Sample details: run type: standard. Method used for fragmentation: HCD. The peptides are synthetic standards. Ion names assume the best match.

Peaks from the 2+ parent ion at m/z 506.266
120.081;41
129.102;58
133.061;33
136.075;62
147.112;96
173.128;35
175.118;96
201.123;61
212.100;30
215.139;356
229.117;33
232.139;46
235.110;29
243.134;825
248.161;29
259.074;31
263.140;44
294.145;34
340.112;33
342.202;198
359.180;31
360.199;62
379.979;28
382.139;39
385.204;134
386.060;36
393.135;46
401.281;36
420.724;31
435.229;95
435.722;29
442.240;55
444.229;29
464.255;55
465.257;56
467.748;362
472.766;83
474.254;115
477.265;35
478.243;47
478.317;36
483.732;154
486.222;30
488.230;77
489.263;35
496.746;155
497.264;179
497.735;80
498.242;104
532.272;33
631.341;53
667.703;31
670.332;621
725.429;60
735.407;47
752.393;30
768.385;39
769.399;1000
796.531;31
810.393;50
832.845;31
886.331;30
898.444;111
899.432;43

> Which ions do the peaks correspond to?
immonium F 120.081 | immonium Y 136.075 | y1 175.118 | int. EV-CO 201.123 | a2 215.139 | int. EV 229.117 | y2 232.139 | b2 243.134 | int. VY 263.140 | b3 342.202 | y3 360.199 | y6^2 385.204 | prec-H2O^2 497.264 | y5 670.332 | y6 769.399 | y7 898.444

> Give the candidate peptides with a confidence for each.
1. LEVYFQGR (98%)

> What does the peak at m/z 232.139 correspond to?
The identity of the m/z 232.139 peak is y2: the last 2 residues (GR), charge 1+.